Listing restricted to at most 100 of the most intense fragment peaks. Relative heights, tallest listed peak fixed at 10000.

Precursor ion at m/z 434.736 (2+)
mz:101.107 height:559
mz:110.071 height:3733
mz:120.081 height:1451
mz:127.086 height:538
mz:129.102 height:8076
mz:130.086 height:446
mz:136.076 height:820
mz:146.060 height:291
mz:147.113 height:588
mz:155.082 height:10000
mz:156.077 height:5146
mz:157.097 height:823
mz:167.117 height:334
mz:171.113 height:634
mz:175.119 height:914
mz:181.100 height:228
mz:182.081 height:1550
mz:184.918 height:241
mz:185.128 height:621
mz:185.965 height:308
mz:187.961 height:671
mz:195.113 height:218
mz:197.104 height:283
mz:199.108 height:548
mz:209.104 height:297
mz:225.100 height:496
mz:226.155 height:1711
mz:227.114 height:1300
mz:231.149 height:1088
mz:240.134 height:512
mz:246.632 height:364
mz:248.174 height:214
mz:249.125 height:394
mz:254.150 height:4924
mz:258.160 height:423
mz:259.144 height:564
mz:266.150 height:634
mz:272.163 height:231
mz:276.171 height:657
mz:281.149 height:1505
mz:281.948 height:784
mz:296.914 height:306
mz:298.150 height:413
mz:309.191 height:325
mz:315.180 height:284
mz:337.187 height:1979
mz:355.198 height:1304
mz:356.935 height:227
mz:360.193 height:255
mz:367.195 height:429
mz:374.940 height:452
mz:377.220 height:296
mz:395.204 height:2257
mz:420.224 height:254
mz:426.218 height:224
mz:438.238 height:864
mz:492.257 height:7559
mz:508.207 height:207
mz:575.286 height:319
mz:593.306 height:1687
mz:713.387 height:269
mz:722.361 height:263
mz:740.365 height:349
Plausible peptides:
#1 KFTPPAAH: almost certain, 99%
Mods: none
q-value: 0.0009
Termini: one end was not made by the enzyme
Assigned peaks: 101.107 a1; 110.071 imm H; 120.081 imm F; 156.077 y1; 209.104 y2-H2O; 227.114 y2; 240.134 int. PAA; 246.632 y5++; 248.174 a2; 258.160 b2-H2O; 259.144 b2-NH3; 266.150 int. PPA; 276.171 b2; 298.150 y3; 337.187 int. PPAA; 360.193 b3-NH3; 367.195 int. TPPA; 377.220 b3; 395.204 y4; 492.257 y5; 593.306 y6; 722.361 y7-H2O; 740.365 y7

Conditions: The enzyme used for digestion was trypsin. Instrument and fragmentation method: Orbitrap Fusion Lumos, HCD.